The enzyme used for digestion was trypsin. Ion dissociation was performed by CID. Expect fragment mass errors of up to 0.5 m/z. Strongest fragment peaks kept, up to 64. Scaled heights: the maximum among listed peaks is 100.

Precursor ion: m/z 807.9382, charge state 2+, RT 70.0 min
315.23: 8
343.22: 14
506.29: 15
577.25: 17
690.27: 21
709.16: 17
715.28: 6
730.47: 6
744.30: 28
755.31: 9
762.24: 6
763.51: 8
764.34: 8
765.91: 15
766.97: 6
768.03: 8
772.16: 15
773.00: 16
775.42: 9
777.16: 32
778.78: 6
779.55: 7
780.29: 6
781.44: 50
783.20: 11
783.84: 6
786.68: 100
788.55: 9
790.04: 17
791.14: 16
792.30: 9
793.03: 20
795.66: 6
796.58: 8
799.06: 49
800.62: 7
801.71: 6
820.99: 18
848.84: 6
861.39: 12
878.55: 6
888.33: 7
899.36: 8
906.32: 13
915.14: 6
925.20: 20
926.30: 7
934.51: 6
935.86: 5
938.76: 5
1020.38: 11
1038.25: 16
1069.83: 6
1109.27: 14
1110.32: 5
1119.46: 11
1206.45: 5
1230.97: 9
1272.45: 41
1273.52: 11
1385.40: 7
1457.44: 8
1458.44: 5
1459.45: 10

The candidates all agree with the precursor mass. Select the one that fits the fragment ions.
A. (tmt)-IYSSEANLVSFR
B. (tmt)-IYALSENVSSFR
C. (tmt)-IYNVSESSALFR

The peptide is (tmt)-IYALSENVSSFR (B).

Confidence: firm
Labelled peaks: y6 709.16, y8 925.20, y9 1038.25, y10 1109.27, y11 1272.45, b1 343.22, b2 506.29, b3 577.25, b4 690.27, b5 777.16, b6 906.32, b7 1020.38, b8 1119.46, b9 1206.45, b6-H2O 888.33, a1 315.23, precursor-H2O++ 799.06, y8 13C 926.30, y10 13C 1110.32, y11 13C 1273.52